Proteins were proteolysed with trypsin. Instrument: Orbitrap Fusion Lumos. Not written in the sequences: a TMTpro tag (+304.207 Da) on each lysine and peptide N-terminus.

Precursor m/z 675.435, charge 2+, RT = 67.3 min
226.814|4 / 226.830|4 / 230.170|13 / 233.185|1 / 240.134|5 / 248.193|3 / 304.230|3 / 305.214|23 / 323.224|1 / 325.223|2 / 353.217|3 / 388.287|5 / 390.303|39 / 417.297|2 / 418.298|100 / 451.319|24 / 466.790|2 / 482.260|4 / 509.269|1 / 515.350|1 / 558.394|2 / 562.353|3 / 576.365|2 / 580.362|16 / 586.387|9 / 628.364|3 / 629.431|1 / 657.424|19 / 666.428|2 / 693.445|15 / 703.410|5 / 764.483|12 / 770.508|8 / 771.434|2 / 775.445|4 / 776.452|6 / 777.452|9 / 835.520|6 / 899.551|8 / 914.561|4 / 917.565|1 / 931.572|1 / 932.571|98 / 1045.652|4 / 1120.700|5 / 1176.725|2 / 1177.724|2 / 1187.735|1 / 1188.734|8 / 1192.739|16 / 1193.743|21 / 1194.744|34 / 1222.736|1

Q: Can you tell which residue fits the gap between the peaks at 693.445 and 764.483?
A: Gap of 71.038 observed, consistent with residue mass 71.037 for alanine (A).

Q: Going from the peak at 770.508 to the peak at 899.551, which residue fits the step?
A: The difference is 129.043, which corresponds to glutamate (E), residue mass 129.043.

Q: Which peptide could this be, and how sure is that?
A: LPAALEK
Match confidence: 0.95

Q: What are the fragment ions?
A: y1 451.319, y2 580.362, y3 693.445, y4 764.483, y5 835.520, y6 932.571, y6++ 466.790, b1 418.298, b2 515.350, b3 586.387, b4 657.424, b5 770.508, b6 899.551, y2-H2O 562.353, y6-H2O 914.561, a1 390.303, a3 558.394, a4 629.431, p-H2O++ 666.428, PAA internal 240.134, PAAL internal 353.217, PAALE internal 482.260, intact tag 305.214

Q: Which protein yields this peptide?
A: EF-hand domain-containing protein (AZI86_07980, A0A150WR34), residues 57 to 63.